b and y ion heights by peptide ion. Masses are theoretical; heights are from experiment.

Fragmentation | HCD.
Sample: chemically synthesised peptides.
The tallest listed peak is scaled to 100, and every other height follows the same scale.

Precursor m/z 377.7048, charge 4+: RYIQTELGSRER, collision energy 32
175.119 <45%> = y(1)
274.151 <5%> = y(4)^2
302.662 <37%> = y(5)^2
304.162 <10%> = y(2)
320.172 <100%> = b(2)
359.204 <71%> = y(6)^2
423.725 <36%> = y(7)^2
433.256 <64%> = b(3)
474.249 <66%> = y(8)^2
538.278 <6%> = y(9)^2
561.314 <22%> = b(4)
604.316 <7%> = y(5)
717.400 <4%> = y(6)
791.405 <4%> = b(6)

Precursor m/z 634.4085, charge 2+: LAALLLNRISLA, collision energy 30
185.128 <86%> = b(2)
203.139 <32%> = y(2)
256.166 <100%> = b(3)
369.250 <56%> = b(4)
482.334 <31%> = b(5)
673.399 <52%> = y(6)
786.483 <99%> = y(7)
865.562 <14%> = b(8)
899.567 <95%> = y(8)
1012.651 <39%> = y(9)
1065.678 <25%> = b(10)
1083.688 <35%> = y(10)

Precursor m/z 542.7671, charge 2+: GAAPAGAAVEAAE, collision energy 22
129.066 <13%> = b(2)
148.060 <100%> = y(1)
200.103 <40%> = b(3)
219.098 <57%> = y(2)
290.135 <21%> = y(3)
297.156 <8%> = b(4)
368.193 <18%> = b(5)
419.177 <28%> = y(4)
425.214 <14%> = b(6)
496.251 <77%> = b(7)
518.246 <15%> = y(5)
567.289 <19%> = b(8)
589.283 <57%> = y(6)
660.320 <3%> = y(7)
666.357 <21%> = b(9)
717.341 <9%> = y(8)
788.378 <2%> = y(9)
795.400 <20%> = b(10)
866.437 <36%> = b(11)
885.431 <42%> = y(10)
937.474 <36%> = b(12)

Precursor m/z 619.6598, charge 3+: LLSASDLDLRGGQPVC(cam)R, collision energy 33
175.119 <4%> = y(1)
227.175 <9%> = b(2)
314.207 <2%> = b(3)
465.240 <1%> = y(8)^2
521.782 <36%> = y(9)^2
531.271 <3%> = y(4)
579.296 <3%> = y(10)^2
635.838 <14%> = y(11)^2
693.351 <5%> = y(12)^2
736.867 <16%> = y(13)^2
772.386 <10%> = y(14)^2
773.372 <6%> = y(7)
815.902 <100%> = y(15)^2
872.444 <12%> = y(16)^2